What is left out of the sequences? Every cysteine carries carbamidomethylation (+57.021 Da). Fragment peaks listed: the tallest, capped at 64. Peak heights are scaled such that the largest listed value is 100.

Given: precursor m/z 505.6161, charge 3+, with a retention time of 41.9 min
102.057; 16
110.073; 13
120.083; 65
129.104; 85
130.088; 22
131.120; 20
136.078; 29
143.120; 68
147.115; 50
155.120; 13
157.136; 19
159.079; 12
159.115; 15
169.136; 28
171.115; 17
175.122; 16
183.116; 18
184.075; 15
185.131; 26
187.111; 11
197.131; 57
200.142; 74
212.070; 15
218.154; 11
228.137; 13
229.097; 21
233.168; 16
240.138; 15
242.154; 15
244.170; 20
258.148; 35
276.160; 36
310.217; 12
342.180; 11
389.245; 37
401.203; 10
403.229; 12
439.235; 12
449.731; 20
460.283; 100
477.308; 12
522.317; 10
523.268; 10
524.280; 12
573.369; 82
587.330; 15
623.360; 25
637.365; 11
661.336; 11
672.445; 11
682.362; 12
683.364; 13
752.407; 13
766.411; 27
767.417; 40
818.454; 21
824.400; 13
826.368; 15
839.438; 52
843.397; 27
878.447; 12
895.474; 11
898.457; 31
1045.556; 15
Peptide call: NNLKEEDVLALEK [very strong]
Modifications: none | Elemental formula: C65H111N17O24 | Error: +18.3 ppm | Backbone bonds with an ion: 9 of 12 | Protein: Formate--tetrahydrofolate ligase (fhs, A0A2X0RNJ5) | Protein's organism: Brochothrix thermosphacta | Precursor neutral mass: 1513.826 Da | Order taken from the database: E5-D7
Ions assigned: y1 +K = 147.115, y2 +E = 276.160, y3 +L = 389.245, y4 +A = 460.283, y5 +L = 573.369, y6 +V = 672.445, y9 +EED = 1045.556, y10++ +K = 587.330, b2 +NN = 229.097, b3 +L = 342.180, b7 = 843.397, y1-H2O = 129.104, y1-NH3 = 130.088, y2-H2O = 258.148, b2-NH3 = 212.070, b7-NH3 = 826.368, Imm-E = 102.057

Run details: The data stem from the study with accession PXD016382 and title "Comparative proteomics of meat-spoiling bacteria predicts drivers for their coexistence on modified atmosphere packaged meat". Conditions of this sample: material: bacterial cells; medium: meat simulation medium; time: exponential growth phase. Digestion enzyme: trypsin. Fragmentation: HCD; instrument: Q Exactive HF-X.